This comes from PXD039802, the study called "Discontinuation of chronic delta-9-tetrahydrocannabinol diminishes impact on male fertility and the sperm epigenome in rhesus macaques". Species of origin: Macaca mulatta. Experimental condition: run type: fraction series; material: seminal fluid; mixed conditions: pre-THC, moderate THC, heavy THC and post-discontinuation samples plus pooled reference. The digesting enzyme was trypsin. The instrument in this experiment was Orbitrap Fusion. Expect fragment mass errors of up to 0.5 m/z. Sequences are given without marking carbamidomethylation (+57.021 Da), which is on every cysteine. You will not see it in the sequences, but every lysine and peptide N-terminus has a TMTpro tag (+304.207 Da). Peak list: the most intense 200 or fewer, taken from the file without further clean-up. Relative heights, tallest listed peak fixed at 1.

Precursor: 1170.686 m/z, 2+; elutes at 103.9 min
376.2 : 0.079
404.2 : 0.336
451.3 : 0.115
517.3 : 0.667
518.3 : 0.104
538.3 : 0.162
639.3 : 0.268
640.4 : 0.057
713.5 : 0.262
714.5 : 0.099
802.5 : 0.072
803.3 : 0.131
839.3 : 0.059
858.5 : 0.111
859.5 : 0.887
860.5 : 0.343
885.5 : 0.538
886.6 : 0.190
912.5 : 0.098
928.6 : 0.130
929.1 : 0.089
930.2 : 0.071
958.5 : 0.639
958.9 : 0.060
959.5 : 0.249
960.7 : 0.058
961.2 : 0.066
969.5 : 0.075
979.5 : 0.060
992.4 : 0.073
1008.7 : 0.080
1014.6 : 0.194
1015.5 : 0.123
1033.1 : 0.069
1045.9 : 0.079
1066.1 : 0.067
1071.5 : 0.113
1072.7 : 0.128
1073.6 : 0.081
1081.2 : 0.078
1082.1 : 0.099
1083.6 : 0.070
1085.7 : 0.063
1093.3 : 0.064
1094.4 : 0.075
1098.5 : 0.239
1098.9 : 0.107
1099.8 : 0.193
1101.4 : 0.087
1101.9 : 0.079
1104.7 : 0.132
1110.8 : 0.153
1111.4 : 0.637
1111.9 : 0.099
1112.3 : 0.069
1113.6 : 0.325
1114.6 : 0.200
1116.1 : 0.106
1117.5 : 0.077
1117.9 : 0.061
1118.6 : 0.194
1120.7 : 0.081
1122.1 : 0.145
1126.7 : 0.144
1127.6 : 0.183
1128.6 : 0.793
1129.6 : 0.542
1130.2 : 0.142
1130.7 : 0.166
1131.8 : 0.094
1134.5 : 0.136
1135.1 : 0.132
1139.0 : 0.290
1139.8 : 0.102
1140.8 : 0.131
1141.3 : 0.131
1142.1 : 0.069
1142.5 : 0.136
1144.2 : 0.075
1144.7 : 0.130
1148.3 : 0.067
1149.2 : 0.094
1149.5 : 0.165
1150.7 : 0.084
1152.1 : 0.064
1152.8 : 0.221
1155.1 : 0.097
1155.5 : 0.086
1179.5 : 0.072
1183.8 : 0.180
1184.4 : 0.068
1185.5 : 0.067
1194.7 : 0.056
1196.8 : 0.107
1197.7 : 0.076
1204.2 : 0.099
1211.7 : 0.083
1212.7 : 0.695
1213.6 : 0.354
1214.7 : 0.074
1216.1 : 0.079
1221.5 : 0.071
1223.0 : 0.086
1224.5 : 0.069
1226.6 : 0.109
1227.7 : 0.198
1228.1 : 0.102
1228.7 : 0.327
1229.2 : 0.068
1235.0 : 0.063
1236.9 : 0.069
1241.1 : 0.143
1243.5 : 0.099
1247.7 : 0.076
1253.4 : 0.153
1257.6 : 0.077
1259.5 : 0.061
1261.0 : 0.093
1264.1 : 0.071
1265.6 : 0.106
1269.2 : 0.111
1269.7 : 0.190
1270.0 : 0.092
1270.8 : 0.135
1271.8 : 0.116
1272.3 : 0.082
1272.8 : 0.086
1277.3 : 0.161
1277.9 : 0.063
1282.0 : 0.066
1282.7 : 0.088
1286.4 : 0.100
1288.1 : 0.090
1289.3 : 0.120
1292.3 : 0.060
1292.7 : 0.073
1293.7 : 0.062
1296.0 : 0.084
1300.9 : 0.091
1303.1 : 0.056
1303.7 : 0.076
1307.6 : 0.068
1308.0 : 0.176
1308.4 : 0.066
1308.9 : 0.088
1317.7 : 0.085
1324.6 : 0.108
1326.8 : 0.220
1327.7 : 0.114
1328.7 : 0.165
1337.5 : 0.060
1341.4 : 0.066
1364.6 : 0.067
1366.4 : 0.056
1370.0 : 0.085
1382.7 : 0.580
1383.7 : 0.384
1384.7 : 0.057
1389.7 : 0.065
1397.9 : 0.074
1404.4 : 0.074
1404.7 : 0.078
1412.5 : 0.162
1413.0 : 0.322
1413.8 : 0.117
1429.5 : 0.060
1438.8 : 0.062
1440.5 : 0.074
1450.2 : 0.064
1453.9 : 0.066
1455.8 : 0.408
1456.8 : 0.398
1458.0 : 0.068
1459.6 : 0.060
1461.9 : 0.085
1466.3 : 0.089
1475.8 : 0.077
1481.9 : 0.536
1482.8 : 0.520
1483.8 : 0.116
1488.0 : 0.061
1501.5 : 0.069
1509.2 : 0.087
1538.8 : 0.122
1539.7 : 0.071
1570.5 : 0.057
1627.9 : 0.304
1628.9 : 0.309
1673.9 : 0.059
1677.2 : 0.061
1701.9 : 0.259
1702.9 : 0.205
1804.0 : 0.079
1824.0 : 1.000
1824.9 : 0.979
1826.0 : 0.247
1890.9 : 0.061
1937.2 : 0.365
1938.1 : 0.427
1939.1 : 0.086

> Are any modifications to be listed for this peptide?
None to report.

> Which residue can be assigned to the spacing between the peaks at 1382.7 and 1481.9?
The step is 99.2; valine (V) has residue mass 99.1 and matches it.

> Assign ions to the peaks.
376.2 a1, 404.2 b1, 451.3 y1, 517.3 b2, 518.3 b2 isotope, 538.3 y2, 639.3 y3, 640.4 y3 isotope, 713.5 b4, 714.5 b4 isotope, 802.5 y4, 859.5 y5, 860.5 y5 isotope, 885.5 b6, 886.6 b6 isotope, 912.5 y15++, 958.5 y6, 1014.6 b7, 1015.5 b7 isotope, 1071.5 y7, 1113.6 b8, 1114.6 b8 isotope, 1128.6 y8, 1129.6 y8 isotope, 1194.7 b9-H2O, 1212.7 b9, 1213.6 b9 isotope, 1227.7 y9, 1269.7 b10, 1326.8 y10, 1327.7 y10 isotope, 1382.7 b11, 1383.7 b11 isotope, 1438.8 y11-NH3, 1455.8 y11, 1456.8 y11 isotope, 1481.9 b12, 1482.8 b12 isotope, 1538.8 b13, 1539.7 b13 isotope, 1627.9 y13, 1628.9 y13 isotope, 1673.9 a14, 1701.9 b14, 1702.9 b14 isotope, 1824.0 y15, 1824.9 y15 isotope, 1937.2 y16, 1938.1 y16 isotope

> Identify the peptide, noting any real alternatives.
{"VLPVGDEVVGIVGYTSK": 0.99}